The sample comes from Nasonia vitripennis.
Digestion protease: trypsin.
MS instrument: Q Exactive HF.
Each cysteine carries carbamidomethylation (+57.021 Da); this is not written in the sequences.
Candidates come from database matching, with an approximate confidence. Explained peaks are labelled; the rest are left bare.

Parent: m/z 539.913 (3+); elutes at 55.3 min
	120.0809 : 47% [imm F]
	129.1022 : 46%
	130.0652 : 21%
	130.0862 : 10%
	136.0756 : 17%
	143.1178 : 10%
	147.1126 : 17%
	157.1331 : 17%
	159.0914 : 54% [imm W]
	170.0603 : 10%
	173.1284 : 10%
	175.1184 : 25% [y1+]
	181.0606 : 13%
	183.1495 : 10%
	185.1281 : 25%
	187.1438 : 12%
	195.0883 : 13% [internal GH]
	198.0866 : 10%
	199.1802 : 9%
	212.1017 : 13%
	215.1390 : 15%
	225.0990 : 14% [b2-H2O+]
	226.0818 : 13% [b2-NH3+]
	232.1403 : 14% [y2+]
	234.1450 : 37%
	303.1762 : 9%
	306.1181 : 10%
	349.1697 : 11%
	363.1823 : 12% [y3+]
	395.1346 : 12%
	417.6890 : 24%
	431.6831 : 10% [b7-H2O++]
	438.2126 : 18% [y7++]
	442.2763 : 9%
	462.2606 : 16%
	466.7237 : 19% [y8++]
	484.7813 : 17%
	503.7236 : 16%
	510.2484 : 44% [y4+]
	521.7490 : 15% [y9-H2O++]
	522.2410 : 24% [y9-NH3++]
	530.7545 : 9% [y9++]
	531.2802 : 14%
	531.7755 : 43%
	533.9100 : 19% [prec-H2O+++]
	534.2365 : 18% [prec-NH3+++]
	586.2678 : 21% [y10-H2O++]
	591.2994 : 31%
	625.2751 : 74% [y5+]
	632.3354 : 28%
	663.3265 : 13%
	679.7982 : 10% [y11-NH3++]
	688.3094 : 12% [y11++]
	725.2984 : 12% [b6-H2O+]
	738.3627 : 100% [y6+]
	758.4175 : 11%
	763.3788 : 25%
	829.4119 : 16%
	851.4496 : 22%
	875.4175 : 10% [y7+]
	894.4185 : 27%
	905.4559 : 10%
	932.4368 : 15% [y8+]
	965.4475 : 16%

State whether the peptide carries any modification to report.
Modifications to report: none.

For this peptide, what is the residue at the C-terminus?
Arginine, R.

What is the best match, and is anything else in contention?
QNWEQGHIDFMGR
Reliability: 99%
Likely co-fragmented peptide: IAMMTLDAGR, charge 2, m/z 539.77; its peaks: 185.1281 (b2+), 303.1762 (y3+), 632.3354 (y6+), 763.3788 (y7+), 894.4185 (y8+), 965.4475 (y9+)